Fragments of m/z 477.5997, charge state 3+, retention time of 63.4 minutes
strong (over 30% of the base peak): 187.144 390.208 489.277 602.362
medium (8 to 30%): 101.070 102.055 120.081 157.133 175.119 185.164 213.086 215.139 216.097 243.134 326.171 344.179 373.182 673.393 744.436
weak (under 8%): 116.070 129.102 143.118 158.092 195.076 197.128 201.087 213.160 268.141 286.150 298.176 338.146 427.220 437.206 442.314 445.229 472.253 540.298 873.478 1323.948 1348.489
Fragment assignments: 175.119 y1 +R, 390.208 y3 +SQ, 489.277 y4 +V, 602.362 y5 +I, 673.393 y6 +A, 744.436 y7 +A, 873.478 y8 +E, 215.139 b2 +TL, 344.179 b3 +E, 445.229 b4 +T, 158.092 y1-17, 286.150 y2-17, 373.182 y3-17, 472.253 y4-17, 197.128 b2-18, 326.171 b3-18, 427.220 b4-18, 540.298 b5-18, 187.144 a2, 185.164 int(IV-28), 201.087 int(EA), 213.160 int(IV), 216.097 int(SQ), 243.134 int(LE), 101.070 Imm-Q, 102.055 Imm-E
Candidate sequences:
  TLETLEAAIVSQR | 99%
Chemical formula: C61H107N17O22 | Calculated monoisotopic mass: 1429.7777 Da | Backbone bonds with an ion: 10 of 12 | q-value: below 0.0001 | From protein: Tetratricopeptide repeat protein (HMPREF9195_00379, A0AA87TFL0) | Measured neutral mass: 1429.777 Da | Residues the ladder does not order: T1-L2, S11-Q12

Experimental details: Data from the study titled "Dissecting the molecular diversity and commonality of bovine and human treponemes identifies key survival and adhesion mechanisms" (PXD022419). Sample details: material: cell pellet. Protease used: trypsin. MS used: Q Exactive.